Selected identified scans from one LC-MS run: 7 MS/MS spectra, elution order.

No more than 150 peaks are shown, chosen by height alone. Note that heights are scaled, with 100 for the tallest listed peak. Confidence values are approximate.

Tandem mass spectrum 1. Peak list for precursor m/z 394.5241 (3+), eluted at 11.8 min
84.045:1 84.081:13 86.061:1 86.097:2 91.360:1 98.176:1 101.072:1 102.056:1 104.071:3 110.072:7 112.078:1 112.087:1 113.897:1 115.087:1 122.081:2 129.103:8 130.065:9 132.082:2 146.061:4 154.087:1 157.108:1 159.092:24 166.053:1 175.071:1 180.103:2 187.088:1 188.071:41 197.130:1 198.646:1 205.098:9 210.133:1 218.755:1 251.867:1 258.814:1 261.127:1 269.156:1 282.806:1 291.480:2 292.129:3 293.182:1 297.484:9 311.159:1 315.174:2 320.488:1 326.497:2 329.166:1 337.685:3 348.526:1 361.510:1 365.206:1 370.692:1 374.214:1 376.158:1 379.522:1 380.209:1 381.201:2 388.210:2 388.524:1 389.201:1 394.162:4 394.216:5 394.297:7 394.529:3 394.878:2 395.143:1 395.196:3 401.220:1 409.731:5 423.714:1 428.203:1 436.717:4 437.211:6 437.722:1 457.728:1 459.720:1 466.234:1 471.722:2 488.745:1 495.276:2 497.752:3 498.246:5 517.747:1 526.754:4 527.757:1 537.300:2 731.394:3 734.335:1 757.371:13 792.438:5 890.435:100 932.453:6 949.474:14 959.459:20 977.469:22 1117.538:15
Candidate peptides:
#1 RSHRHTDSW 99%
Formula: C49H72N20O15; Share of listed intensity explained: 50%; Taxon: Homo sapiens; Order not fixed by the main ion series: R1-H3
Matched peaks: 110.072 -> immonium H, 112.087 -> immonium R-NH3, 159.092 -> immonium W, 187.088 -> y1-H2O, 205.098 -> y1, 269.156 -> b4 2+, 292.129 -> y2, 337.685 -> b5 2+, 381.201 -> b3, 388.210 -> b6 2+, 388.524 -> precursor-H2O 3+, 436.717 -> b7-H2O 2+, 437.211 -> b7-NH3 2+, 537.300 -> b4, 890.435 -> b7, 949.474 -> a8, 959.459 -> b8-H2O, 977.469 -> b8

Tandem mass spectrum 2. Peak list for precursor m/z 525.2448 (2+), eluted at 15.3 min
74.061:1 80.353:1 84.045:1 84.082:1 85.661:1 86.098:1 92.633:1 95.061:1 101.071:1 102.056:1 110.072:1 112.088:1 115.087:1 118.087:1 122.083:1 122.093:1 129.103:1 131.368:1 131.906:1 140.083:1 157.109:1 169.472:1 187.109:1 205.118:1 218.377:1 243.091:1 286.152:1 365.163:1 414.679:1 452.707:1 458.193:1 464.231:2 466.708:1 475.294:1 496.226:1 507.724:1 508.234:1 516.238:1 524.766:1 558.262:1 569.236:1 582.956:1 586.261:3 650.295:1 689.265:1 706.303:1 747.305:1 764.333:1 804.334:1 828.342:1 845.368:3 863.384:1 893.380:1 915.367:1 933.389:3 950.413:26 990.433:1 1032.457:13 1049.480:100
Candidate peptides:
#1 RENGECRSV 90%
Formula: C39H68N16O16S; Share of listed intensity explained: 69%; Taxon: Homo sapiens; Order not fixed by the main ion series: G4-E5
Matched peaks: 84.045 -> immonium E-H2O, 102.056 -> immonium E, 112.088 -> immonium R-NH3, 118.087 -> y1, 187.109 -> y2-H2O, 205.118 -> y2, 286.152 -> b2, 414.679 -> b7-NH3 2+, 458.193 -> b8-NH3 2+, 464.231 -> y4, 466.708 -> b8 2+, 516.238 -> precursor-H2O 2+, 558.262 -> a5, 569.236 -> b5-NH3, 586.261 -> b5, 650.295 -> y6, 689.265 -> b6, 747.305 -> y7-NH3, 764.333 -> y7, 828.342 -> b7-NH3, 845.368 -> b7, 893.380 -> y8, 915.367 -> b8-NH3, 1049.480 -> precursor

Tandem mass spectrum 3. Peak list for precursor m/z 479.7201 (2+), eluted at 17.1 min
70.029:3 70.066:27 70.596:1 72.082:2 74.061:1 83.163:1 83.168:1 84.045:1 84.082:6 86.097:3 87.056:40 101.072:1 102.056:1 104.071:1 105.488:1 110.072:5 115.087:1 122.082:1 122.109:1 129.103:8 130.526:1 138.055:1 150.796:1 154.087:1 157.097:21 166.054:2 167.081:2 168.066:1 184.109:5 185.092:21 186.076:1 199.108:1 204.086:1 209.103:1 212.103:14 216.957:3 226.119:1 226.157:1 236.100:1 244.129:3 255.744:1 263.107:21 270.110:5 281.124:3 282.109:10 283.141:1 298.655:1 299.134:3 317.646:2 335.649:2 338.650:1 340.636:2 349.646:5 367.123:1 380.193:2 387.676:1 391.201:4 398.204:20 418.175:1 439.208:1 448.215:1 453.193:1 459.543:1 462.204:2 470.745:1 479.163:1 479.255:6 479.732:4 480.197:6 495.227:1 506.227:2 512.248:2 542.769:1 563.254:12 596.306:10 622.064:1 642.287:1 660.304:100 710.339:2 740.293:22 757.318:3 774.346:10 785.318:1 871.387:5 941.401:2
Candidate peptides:
#1 SPNPGDKPM[Oxidation] 99%
Formula: C39H63N11O15S; Share of listed intensity explained: 75%; Taxon: Homo sapiens; Order not fixed by the main ion series: S1-P2
Matched peaks: 70.066 -> immonium P, 84.082 -> immonium K-NH3, 87.056 -> immonium N, 102.056 -> y1-CH4SO, 157.097 -> a2, 166.054 -> y1, 167.081 -> b2-H2O, 184.109 -> internal PN-CO, 185.092 -> b2, 199.108 -> y2-CH4SO, 212.103 -> internal PN, 226.157 -> internal KP, 244.129 -> internal DK, 263.107 -> y2, 270.110 -> internal PGD, 281.124 -> b3-H2O, 282.109 -> b3-NH3, 299.134 -> b3, 387.676 -> y7 2+, 391.201 -> y3, 398.204 -> internal PGDK, 506.227 -> y4, 563.254 -> y5, 596.306 -> y6-CH4SO, 642.287 -> y6-H2O, 660.304 -> y6, 757.318 -> y7-NH3, 774.346 -> y7

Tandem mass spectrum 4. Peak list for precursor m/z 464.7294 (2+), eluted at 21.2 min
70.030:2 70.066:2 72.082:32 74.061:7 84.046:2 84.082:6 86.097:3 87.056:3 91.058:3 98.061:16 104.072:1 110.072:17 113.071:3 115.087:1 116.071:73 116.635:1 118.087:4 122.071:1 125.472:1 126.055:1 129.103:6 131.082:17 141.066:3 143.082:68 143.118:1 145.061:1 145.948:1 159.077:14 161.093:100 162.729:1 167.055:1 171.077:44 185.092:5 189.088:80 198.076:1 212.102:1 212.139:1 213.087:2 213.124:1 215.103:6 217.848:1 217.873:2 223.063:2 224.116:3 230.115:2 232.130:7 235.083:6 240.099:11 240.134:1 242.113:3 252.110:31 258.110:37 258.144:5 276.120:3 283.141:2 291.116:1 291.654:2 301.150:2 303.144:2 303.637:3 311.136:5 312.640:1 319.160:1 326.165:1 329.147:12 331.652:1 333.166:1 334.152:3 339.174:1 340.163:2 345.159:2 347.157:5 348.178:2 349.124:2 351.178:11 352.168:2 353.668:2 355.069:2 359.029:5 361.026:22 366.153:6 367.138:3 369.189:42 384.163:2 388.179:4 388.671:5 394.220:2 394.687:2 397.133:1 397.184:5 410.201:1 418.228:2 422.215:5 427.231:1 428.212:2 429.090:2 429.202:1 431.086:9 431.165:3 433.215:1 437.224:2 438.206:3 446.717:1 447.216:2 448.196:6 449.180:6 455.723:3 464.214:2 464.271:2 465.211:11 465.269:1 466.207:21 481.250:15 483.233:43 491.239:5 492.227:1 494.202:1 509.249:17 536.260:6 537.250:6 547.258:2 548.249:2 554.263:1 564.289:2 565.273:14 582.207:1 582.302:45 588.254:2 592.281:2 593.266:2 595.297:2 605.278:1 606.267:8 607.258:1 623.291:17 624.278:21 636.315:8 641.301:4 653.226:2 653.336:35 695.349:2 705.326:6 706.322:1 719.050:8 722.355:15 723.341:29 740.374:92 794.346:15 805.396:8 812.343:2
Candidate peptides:
#1 STSAVNHNV 99%
Formula: C37H61N13O15; Share of listed intensity explained: 60%; Taxon: Homo sapiens; Order not fixed by the main ion series: S1-T2
Matched peaks: 72.082 -> immonium V, 74.061 -> immonium T, 87.056 -> immonium N, 110.072 -> immonium H, 118.087 -> y1, 131.082 -> internal SA-CO, 141.066 -> internal SA-H2O, 159.077 -> internal SA, 161.093 -> a2, 171.077 -> b2-H2O, 189.088 -> b2, 215.103 -> y2-NH3, 224.116 -> internal NH-CO, 232.130 -> y2, 240.134 -> internal SAV-H2O, 252.110 -> internal NH, 258.110 -> b3-H2O, 258.144 -> internal SAV, 276.120 -> b3, 283.141 -> y5-NH3 2+, 291.654 -> y5 2+, 319.160 -> a4, 329.147 -> b4-H2O, 340.163 -> b7-H2O 2+, 347.157 -> b4, 351.178 -> y3-H2O, 366.153 -> internal NHN, 369.189 -> y3, 397.184 -> b8-H2O 2+, 422.215 -> internal AVNH, 428.212 -> b5-H2O, 455.723 -> precursor-H2O 2+, 483.233 -> y4, 565.273 -> y5-NH3, 582.302 -> y5, 636.315 -> y6-NH3, 653.336 -> y6, 722.355 -> y7-H2O, 723.341 -> y7-NH3, 740.374 -> y7, 794.346 -> b8-NH3

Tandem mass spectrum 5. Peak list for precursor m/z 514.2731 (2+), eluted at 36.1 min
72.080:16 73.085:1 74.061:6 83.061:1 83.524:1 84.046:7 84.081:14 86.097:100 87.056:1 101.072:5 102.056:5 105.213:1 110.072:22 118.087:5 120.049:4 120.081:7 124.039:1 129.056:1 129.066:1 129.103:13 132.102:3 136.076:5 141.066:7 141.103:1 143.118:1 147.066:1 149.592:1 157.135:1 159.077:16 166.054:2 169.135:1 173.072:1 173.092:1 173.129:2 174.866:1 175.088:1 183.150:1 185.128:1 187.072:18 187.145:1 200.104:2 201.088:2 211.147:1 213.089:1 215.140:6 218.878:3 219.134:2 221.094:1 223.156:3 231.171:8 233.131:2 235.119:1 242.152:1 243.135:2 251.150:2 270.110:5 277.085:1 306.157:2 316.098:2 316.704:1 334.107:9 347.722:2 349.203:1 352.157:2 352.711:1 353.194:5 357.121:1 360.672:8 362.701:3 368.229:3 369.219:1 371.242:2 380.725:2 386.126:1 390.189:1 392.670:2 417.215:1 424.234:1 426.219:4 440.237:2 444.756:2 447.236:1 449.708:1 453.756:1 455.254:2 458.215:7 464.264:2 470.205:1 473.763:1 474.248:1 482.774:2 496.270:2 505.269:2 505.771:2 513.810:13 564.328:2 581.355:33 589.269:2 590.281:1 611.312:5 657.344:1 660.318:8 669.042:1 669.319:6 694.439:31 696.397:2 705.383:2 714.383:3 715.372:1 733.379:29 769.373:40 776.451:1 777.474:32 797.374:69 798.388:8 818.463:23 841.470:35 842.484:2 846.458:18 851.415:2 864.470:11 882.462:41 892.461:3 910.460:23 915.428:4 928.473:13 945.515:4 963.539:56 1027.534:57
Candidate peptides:
#1 GEM[Oxidation]LGRHIV 99%
Formula: C43H74N14O13S; Share of listed intensity explained: 62%; Taxon: Homo sapiens; Order not fixed by the main ion series: G1-E2, G5-R6
Matched peaks: 72.080 -> immonium V, 73.085 -> immonium V iso1, 84.046 -> immonium E-H2O, 86.097 -> immonium L/I, 102.056 -> immonium E, 110.072 -> immonium H, 118.087 -> y1, 159.077 -> a2, 187.072 -> b2, 223.156 -> internal HI-CO, 231.171 -> y2, 251.150 -> internal HI, 270.110 -> b3-CH4SO, 277.085 -> internal EM[Oxidation], 316.098 -> b3-H2O, 334.107 -> b3, 347.722 -> y6 2+, 368.229 -> y3, 390.189 -> b7-H2O 2+, 474.248 -> internal M[Oxidation]LGR, 505.269 -> precursor-H2O 2+, 564.328 -> y5-NH3, 581.355 -> y5, 660.318 -> b6, 694.439 -> y6, 733.379 -> b7-CH4SO, 777.474 -> y7-CH4SO, 797.374 -> b7, 841.470 -> y7, 846.458 -> b8-CH4SO, 882.462 -> a8, 910.460 -> b8, 1027.534 -> precursor

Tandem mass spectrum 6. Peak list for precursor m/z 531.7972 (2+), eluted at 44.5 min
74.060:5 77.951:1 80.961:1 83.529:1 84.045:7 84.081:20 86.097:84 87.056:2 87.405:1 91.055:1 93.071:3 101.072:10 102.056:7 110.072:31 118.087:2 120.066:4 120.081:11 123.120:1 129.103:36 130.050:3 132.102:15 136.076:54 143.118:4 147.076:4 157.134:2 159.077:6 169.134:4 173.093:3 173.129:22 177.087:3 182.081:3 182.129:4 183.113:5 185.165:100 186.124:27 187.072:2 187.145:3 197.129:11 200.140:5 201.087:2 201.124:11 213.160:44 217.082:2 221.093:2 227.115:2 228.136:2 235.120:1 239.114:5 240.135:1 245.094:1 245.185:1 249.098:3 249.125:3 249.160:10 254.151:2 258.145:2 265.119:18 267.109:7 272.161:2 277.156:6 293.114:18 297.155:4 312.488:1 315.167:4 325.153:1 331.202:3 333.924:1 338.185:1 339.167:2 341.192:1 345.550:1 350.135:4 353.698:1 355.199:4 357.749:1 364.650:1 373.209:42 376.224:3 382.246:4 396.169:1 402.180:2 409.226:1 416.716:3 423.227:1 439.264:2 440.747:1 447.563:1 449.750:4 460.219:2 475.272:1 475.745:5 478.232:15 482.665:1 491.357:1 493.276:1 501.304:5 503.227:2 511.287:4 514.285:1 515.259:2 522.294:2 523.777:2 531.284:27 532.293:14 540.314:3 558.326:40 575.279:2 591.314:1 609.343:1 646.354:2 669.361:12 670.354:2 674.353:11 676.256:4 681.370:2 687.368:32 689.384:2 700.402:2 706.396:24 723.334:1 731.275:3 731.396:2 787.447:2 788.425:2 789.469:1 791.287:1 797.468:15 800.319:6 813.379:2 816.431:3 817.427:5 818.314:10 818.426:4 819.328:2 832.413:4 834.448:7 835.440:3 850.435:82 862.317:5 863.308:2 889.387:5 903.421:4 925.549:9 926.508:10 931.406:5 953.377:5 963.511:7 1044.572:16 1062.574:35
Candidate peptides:
#1 VLYEGKPVGT 99%
Formula: C49H79N11O15; Share of listed intensity explained: 58%; Taxon: Homo sapiens; Order not fixed by the main ion series: P7-V8
Matched peaks: 74.060 -> immonium T, 84.045 -> immonium E-H2O, 84.081 -> immonium K-NH3, 86.097 -> immonium L/I, 102.056 -> y1-H2O, 120.066 -> y1, 136.076 -> immonium Y, 159.077 -> y2-H2O, 169.134 -> internal PV-CO, 177.087 -> y2, 185.165 -> a2, 186.124 -> internal GK, 187.072 -> internal EG, 197.129 -> internal PV, 213.160 -> b2, 249.160 -> internal LY-CO, 254.151 -> internal PVG, 258.145 -> y3-H2O, 265.119 -> internal YE-CO, 277.156 -> internal LY, 293.114 -> internal YE, 297.155 -> internal EGK-H2O, 315.167 -> internal EGK, 350.135 -> internal YEG, 355.199 -> y4-H2O, 373.209 -> y4, 376.224 -> b3, 382.246 -> internal GKPV, 416.716 -> y8-H2O 2+, 478.232 -> internal YEGK, 501.304 -> y5, 540.314 -> y6-H2O, 558.326 -> y6, 669.361 -> y7-H2O, 687.368 -> y7, 850.435 -> y8, 926.508 -> b9-NH3, 963.511 -> y9

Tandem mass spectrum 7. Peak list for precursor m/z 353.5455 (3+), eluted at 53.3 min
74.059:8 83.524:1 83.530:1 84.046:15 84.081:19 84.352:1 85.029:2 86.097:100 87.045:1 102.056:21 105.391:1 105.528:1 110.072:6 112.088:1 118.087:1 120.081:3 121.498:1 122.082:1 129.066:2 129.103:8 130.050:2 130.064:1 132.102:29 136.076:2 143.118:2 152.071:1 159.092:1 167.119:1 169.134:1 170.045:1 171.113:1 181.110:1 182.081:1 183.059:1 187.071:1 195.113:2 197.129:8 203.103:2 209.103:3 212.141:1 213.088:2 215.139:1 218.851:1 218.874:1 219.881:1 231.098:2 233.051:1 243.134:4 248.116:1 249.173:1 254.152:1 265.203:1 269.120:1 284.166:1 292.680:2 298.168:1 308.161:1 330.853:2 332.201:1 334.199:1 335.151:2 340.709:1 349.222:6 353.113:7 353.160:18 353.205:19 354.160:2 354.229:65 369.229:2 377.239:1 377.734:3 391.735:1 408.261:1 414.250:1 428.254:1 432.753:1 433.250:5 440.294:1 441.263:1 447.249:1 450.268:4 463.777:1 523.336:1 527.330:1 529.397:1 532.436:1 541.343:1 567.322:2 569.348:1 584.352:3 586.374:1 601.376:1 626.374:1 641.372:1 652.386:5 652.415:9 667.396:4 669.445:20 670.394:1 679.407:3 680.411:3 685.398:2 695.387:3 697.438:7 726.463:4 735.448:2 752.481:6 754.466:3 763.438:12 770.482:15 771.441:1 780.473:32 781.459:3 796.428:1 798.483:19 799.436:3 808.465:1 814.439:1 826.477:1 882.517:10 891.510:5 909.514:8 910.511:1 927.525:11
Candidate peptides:
#1 KERLGLTEI 98%
Formula: C46H83N13O15; Share of listed intensity explained: 54%; Taxon: Homo sapiens; Order not fixed by the main ion series: K1-R3
Matched peaks: 74.059 -> immonium T, 84.046 -> immonium E-H2O, 84.081 -> immonium K-NH3, 86.097 -> immonium L/I, 102.056 -> immonium E, 112.088 -> immonium R-NH3, 132.102 -> y1, 143.118 -> internal LG-CO, 171.113 -> internal LG, 197.129 -> internal LT-H2O, 203.103 -> internal TE-CO, 213.088 -> internal TE-H2O, 215.139 -> internal LT, 231.098 -> internal TE, 243.134 -> y2-H2O, 284.166 -> b5-NH3 2+, 292.680 -> b5 2+, 340.709 -> b6-NH3 2+, 349.222 -> b6 2+, 414.250 -> b3, 527.330 -> b4, 567.322 -> b5-NH3, 584.352 -> b5, 669.445 -> a6, 680.411 -> b6-NH3, 697.438 -> b6, 780.473 -> b7-H2O, 781.459 -> b7-NH3, 798.483 -> b7, 909.514 -> b8-H2O, 910.511 -> b8-H2O iso1, 927.525 -> b8

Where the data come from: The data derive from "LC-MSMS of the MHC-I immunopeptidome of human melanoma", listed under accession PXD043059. Origin (species): Homo sapiens. Experimental condition: extract: MHC class I immunoprecipitated peptides. The spectra come from peptides that were not subjected to protease digestion. Measurements were performed with orbitrap as the instrument.